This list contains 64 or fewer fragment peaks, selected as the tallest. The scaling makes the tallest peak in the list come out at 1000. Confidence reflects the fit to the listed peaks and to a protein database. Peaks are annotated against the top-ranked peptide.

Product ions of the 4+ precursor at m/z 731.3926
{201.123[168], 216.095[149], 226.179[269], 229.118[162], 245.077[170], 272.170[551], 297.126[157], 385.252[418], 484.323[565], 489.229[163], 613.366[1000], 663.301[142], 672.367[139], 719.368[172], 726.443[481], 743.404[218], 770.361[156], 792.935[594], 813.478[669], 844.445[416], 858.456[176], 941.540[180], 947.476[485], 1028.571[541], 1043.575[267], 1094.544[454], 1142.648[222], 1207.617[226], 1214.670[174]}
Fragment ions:
- 672.367: y6
- 743.404: y7 +A
- 844.445: y8 +T
- 1043.575: y10 +AK
- 1142.648: y11 +V
- 792.935: y17++
- 858.456: y18++ +M
- 719.368: b6
- 947.476: b8 +ID
- 1094.544: b9 +F
- 1207.617: b10 +L
Call: KESNFLIDFLMGGVSAAVAKTAASPIER (0.90)
Mods: none
Calculated mass: 2921.5321 Da
Error: +3.1 ppm
Intensity explained: 36%
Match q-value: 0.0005
Residues whose order the peaks leave open: K1-L6, I7-D8, G12-A17, A19-K20, A23-R28

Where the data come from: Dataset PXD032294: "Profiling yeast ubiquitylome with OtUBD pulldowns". Species sampled: Saccharomyces cerevisiae. Proteolysis: trypsin. The data come from Q Exactive.